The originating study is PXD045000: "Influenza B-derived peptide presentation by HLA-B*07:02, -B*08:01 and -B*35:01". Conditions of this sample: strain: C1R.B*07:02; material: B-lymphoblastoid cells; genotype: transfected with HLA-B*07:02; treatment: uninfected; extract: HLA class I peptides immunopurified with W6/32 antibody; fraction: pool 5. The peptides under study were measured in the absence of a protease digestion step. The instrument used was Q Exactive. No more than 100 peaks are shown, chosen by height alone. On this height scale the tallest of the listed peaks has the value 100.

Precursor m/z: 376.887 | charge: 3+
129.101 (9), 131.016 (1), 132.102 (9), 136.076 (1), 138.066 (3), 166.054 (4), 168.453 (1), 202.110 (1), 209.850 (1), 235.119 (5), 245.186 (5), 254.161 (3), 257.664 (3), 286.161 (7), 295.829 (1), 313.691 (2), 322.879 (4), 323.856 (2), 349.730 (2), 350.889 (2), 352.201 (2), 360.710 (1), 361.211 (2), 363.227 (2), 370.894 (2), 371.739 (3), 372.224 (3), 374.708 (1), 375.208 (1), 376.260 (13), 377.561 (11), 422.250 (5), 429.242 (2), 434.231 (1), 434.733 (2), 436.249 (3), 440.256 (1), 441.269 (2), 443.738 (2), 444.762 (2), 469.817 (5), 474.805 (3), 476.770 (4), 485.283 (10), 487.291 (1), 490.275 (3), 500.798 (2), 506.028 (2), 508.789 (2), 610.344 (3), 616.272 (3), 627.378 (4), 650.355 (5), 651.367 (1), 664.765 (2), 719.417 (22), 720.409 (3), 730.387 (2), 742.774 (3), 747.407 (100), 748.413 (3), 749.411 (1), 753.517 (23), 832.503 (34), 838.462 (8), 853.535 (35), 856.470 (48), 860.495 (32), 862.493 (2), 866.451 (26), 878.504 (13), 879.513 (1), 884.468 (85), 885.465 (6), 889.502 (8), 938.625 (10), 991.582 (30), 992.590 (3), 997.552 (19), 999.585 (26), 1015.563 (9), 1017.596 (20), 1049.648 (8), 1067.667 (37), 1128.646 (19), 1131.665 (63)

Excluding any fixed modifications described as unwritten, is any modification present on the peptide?
No modification to report.

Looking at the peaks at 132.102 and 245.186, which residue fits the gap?
Peak-to-peak difference 113.084; matches leucine or isoleucine (L/I), residue mass 113.084.

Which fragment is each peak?
b6 at 747.407, b7 at 884.468, a7 at 856.470, y8 at 991.582, b7-H2O at 866.451, a6 at 719.417, b8 at 997.552, p at 1128.646, y1 at 132.102, b7 M+1 at 885.465, b2 at 235.119, y2 at 245.186, b8-H2O^2 at 490.275, y8 M+1 at 992.590, y5 at 610.344, b6 M+1 at 748.413, b6-NH3 at 730.387, y6-NH3^2 at 375.208, b6 M+2 at 749.411

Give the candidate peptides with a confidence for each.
{"HPKRPMHIL": "almost certain"}

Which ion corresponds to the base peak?
m/z 747.407 is b6: the first 6 residues (HPKRPM), charge 1+.

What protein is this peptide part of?
U3 small nucleolar RNA-associated protein 4 homolog (UTP4, Q969X6), residues 589 to 597.

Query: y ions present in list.
y1, y2, y5 and y8.